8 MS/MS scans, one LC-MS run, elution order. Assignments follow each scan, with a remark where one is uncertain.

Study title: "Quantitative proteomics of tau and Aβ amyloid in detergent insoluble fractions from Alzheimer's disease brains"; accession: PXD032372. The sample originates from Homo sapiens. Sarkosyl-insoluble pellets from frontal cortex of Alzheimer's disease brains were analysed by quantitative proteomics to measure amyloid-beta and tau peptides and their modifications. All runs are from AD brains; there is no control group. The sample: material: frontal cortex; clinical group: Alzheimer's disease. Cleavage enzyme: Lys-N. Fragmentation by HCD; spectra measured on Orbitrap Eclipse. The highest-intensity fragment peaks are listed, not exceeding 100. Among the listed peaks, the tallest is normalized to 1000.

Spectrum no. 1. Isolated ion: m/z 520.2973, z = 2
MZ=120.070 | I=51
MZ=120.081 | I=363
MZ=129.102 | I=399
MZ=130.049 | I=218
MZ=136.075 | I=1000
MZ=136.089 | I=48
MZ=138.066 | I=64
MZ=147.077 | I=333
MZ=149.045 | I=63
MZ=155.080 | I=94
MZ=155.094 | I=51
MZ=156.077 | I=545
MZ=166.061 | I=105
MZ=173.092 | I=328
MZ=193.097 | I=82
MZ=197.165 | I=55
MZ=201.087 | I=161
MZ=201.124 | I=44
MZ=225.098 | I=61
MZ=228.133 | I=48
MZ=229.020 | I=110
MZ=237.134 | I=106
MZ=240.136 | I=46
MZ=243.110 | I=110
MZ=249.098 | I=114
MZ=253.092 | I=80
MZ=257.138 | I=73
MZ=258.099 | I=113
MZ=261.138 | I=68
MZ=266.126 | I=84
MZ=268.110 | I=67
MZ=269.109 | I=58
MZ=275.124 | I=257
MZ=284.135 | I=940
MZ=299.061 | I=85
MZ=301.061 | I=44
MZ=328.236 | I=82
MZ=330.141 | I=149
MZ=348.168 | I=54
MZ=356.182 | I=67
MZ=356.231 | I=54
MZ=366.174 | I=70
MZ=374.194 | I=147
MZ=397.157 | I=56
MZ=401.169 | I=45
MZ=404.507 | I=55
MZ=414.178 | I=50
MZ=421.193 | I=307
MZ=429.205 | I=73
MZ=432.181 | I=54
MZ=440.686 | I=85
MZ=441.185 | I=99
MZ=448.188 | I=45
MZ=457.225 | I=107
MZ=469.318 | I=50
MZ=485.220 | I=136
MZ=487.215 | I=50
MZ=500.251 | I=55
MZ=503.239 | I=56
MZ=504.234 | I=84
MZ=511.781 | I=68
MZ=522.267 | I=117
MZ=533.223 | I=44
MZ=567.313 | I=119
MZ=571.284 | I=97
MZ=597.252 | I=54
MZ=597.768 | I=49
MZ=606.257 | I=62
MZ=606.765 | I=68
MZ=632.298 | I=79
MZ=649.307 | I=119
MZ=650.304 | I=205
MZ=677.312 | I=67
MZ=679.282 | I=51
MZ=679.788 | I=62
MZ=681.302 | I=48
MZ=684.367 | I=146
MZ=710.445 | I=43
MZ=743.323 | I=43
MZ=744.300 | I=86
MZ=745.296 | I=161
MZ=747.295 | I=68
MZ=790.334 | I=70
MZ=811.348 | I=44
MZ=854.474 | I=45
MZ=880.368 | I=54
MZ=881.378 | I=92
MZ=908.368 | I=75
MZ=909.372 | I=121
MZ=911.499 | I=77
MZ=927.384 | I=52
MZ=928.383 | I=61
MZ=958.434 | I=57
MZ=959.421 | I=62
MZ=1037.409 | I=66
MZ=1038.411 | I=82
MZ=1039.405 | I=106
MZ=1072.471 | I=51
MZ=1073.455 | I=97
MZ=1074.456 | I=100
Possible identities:
* KGAVLAAVSSH: 90%
Modified residues: none | Formula: C45H78N14O14 | Bonds covered: 9 of 10
Fragment matches:
138.066 → y1-H2O
156.077 → y1
225.098 → y2-H2O
240.136 → b3-NH3
243.110 → y2
328.236 → a4
330.141 → y3
356.231 → b4
429.205 → y4
469.318 → b5
500.251 → y5
511.781 → precursor-NH3²⁺
571.284 → y6
684.367 → y7
710.445 → b8
854.474 → y9
911.499 → y10

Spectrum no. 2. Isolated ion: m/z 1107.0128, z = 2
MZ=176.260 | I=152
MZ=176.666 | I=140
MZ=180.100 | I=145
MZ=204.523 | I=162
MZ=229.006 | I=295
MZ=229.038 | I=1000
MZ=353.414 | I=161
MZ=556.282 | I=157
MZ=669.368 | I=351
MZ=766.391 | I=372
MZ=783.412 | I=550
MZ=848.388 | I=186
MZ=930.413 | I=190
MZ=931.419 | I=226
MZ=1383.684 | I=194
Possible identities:
* KNAQNINPSSSQNSQNFATY: 60%
Fragment matches:
556.282 → b5
669.368 → b6
766.391 → b7-NH3
783.412 → b7
848.388 → b16-NH3²⁺
1383.684 → b13

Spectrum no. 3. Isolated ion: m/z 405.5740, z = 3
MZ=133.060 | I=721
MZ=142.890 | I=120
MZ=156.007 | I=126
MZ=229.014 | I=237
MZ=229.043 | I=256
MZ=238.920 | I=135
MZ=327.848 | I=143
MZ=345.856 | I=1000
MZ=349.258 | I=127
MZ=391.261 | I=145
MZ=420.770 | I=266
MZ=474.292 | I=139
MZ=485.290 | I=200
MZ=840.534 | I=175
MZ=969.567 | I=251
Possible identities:
* KRTLLIDELN: 90%
Modified residues: none | Formula: C53H95N15O17 | Bonds covered: 3 of 9
Fragment matches:
133.060 → y1
420.770 → b7²⁺
485.290 → b8²⁺
840.534 → b7
969.567 → b8

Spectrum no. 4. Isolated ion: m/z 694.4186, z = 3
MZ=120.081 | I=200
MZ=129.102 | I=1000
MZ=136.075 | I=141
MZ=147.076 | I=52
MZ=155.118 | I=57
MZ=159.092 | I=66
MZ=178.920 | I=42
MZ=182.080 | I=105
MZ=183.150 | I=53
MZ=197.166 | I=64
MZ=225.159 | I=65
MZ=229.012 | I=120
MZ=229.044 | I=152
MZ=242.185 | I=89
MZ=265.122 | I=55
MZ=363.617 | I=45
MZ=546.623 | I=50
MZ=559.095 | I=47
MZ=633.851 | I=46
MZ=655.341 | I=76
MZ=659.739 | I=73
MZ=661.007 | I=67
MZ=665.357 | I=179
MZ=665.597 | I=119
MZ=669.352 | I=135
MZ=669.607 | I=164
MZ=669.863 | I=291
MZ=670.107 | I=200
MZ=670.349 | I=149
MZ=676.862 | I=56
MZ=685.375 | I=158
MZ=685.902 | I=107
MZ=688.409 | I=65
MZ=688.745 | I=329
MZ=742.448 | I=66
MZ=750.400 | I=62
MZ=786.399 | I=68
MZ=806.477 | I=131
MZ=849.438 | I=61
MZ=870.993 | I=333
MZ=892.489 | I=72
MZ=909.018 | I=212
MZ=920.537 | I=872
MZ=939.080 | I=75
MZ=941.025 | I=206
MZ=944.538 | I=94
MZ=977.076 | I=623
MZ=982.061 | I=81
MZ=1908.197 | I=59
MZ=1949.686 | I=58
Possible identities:
* KLVEQLRIEAGIERIKVS: 90%
Modified residues: none | Formula: C92H165N27O27 | Bonds covered: 7 of 17
Fragment matches:
225.159 → b2-NH3
242.185 → b2
685.902 → y12²⁺
688.409 → precursor-H2O³⁺
688.745 → precursor-NH3³⁺
742.448 → y13²⁺
806.477 → y14²⁺
870.993 → y15²⁺
920.537 → y16²⁺
939.080 → b16²⁺
977.076 → y17²⁺

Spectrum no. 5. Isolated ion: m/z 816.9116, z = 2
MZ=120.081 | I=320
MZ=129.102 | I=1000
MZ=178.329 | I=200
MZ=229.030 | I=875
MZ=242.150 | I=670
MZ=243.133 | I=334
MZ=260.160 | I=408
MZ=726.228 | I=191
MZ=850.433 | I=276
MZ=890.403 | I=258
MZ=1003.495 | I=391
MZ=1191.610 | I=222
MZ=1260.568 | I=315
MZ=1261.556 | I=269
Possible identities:
* KDEEKMELQEIQL: 45%
* KDEEKMEIQEIQL: 45%
Mass alone cannot separate the I and L versions.
Fragment matches for the first candidate:
242.150 → y2-H2O
243.133 → y2-NH3
260.160 → y2
890.403 → b7
1003.495 → b8
1260.568 → b10

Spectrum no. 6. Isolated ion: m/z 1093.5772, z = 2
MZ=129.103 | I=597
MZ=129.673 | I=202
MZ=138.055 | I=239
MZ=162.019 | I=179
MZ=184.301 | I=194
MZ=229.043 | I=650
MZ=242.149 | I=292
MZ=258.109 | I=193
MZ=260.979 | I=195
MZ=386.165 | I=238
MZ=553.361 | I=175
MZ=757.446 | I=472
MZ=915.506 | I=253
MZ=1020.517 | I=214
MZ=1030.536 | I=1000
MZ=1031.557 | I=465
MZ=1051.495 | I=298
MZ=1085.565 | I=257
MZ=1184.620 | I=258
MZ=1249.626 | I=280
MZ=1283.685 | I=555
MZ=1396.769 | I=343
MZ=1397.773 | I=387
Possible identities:
* KLLSDTVASDPGVLQEQLATT: 90%
Modified residues: none | Formula: C94H160N24O35 | Bonds covered: 6 of 20
Fragment matches:
386.165 → internal-QEQ
757.446 → b7
915.506 → b9
1030.536 → b10
1184.620 → b12
1283.685 → b13
1396.769 → b14
1397.773 → b14 13C

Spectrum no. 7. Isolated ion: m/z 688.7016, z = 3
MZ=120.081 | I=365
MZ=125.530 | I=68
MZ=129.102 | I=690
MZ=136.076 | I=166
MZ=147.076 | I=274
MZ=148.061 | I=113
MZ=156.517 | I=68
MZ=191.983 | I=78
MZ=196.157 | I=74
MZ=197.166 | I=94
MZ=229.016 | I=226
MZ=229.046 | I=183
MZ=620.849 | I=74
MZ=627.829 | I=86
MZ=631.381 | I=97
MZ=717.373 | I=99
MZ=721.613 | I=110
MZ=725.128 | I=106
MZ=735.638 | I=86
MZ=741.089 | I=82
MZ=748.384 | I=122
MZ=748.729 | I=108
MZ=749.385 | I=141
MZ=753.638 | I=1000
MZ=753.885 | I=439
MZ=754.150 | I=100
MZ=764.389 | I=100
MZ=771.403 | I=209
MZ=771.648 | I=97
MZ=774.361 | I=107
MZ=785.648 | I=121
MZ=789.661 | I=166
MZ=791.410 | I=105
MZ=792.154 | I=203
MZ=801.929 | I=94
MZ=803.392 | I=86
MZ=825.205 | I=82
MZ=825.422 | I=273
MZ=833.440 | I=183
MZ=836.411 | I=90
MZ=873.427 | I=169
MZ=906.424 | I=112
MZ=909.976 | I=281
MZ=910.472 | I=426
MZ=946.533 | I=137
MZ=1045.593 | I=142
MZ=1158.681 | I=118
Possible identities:
* KLFEISDIVIKDSNTDVGA: 90%
Modified residues: none | Formula: C91H150N22O32 | Bonds covered: 8 of 18
Fragment matches:
120.081 → imm F
147.076 → y2
631.381 → b5
717.373 → y14²⁺
801.929 → b14²⁺
833.440 → b7
906.424 → y9
909.976 → b16²⁺
910.472 → b16²⁺ 13C
946.533 → b8
1045.593 → b9
1158.681 → b10

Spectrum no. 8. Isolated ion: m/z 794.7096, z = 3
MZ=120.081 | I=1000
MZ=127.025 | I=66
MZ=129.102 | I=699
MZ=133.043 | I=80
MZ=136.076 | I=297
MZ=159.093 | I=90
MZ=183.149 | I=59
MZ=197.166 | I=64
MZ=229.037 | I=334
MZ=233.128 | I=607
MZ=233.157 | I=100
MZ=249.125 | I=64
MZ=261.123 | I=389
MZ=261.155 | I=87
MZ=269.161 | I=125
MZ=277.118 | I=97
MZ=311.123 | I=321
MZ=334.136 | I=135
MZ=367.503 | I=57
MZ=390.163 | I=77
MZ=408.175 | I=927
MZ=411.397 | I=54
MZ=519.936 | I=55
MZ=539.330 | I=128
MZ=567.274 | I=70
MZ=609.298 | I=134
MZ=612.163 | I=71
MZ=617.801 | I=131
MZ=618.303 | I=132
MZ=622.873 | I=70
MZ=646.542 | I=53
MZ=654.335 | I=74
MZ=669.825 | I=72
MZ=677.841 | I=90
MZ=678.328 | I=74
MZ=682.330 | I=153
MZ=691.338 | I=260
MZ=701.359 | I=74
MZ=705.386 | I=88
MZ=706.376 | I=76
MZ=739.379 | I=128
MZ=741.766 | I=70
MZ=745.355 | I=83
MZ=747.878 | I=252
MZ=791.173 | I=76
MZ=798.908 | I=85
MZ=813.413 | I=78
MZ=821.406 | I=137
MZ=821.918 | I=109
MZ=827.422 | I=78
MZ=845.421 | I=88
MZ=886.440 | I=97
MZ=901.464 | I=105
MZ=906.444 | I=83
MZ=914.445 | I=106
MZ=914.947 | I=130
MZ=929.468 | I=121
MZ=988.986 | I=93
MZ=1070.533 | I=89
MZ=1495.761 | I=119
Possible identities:
* KNLNPHWNETFLFEGFPYE: 90%
Modified residues: none | Formula: C114H152N26O31 | Bonds covered: 8 of 18
Fragment matches:
120.081 → imm F
136.076 → imm Y
159.093 → imm W
233.128 → internal-PY-CO
249.125 → internal-TF
261.123 → internal-PY
277.118 → internal-FE
311.123 → y2
390.163 → y3-H2O
408.175 → y3
567.274 → b9²⁺
617.801 → b10²⁺
618.303 → b10²⁺ 13C
682.330 → b11-H2O²⁺
691.338 → b11²⁺
747.878 → b12²⁺
821.406 → b13²⁺
914.445 → b15²⁺
914.947 → b15²⁺ 13C